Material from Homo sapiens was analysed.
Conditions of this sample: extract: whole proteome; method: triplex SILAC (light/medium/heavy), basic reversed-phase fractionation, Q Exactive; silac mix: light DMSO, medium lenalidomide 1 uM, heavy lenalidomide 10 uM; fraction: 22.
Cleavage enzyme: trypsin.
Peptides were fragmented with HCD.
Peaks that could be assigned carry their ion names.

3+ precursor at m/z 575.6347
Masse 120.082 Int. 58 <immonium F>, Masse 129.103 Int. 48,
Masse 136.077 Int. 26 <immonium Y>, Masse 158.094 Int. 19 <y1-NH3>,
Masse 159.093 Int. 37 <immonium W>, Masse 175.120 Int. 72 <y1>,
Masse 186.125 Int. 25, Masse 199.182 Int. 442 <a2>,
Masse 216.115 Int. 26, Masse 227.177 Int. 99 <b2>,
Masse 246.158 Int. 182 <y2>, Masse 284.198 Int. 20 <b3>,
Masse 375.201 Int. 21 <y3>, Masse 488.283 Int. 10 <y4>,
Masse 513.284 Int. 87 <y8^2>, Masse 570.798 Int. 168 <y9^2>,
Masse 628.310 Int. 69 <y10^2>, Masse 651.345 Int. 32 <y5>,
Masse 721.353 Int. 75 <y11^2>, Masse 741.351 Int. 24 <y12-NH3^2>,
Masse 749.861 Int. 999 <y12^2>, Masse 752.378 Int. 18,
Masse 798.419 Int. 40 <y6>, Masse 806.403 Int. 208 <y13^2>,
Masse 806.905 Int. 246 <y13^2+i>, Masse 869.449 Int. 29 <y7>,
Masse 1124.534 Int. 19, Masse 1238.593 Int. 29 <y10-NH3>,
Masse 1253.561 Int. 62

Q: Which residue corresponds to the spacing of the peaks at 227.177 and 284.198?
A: The separation is 57.021, consistent with glycine (G) at residue mass 57.021.

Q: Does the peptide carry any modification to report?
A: No.

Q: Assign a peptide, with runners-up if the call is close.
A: {"LLGWDDRAFYLEAR": 0.99}

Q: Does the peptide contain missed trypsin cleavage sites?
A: 1; cleavage was missed after R7.

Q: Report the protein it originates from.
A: Protein THEM6 (THEM6, Q8WUY1), residues 123 to 136.